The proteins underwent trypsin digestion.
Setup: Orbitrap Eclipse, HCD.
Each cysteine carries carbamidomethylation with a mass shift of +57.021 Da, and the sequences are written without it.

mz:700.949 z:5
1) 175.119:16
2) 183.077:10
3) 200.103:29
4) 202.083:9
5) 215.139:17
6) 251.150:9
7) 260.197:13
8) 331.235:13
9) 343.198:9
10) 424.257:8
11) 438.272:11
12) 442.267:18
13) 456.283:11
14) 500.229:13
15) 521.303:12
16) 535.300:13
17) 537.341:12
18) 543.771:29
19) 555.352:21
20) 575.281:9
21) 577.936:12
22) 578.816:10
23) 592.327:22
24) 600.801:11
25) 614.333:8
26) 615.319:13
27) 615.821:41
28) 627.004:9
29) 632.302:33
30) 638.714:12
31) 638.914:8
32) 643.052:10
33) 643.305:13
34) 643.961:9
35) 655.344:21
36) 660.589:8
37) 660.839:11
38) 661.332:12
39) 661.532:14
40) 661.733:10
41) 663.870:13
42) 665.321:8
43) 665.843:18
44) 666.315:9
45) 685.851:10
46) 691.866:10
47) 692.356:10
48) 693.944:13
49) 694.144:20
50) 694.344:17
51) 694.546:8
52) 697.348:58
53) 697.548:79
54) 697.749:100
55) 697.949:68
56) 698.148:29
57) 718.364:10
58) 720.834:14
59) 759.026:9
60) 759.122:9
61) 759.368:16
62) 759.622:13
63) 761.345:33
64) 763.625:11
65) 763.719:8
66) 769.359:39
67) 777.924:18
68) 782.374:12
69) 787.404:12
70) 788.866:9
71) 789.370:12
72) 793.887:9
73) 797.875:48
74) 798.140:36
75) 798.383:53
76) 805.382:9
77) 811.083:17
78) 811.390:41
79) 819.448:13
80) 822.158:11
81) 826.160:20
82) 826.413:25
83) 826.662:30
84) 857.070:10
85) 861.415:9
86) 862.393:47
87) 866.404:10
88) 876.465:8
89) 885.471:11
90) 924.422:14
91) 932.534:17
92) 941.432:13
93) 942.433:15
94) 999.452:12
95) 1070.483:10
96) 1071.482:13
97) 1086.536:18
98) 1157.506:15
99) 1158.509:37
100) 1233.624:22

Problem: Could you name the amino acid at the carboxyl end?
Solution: Arginine, R.

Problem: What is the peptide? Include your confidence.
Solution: {"AQLHQLQLHSAVLDQSHGPPMAAAHTEGPSSER": "99%"}

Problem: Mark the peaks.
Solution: {"175.12": "y1", "183.08": "b2-NH3", "200.10": "b2", "500.23": "y9^2", "535.30": "b9^2", "575.28": "y5", "577.94": "y17^3", "578.82": "b10^2", "614.33": "b11^2", "632.30": "y6", "655.34": "b18^3", "663.87": "b12^2", "697.35": "prec-H2O^5", "697.55": "prec-NH3^5", "697.75": "prec-NH3^5+i", "697.95": "prec-NH3^5+2i", "698.15": "prec-NH3^5+3i", "720.83": "y14^2", "761.35": "y7", "763.72": "b21^3", "769.36": "y15^2", "777.92": "b14^2", "782.37": "y23^3", "787.40": "b22^3", "788.87": "y16-H2O^2", "789.37": "y16-H2O^2+i", "797.88": "y16^2", "798.38": "y16^2+i", "811.08": "b23^3", "811.39": "y24^3", "819.45": "b7", "857.07": "y25^3", "862.39": "y8", "866.40": "y17^2", "876.47": "b16-H2O^2", "885.47": "b16^2", "932.53": "b8", "999.45": "y9", "1070.48": "y10", "1071.48": "y10+i"}

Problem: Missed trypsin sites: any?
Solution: Missed sites: 0.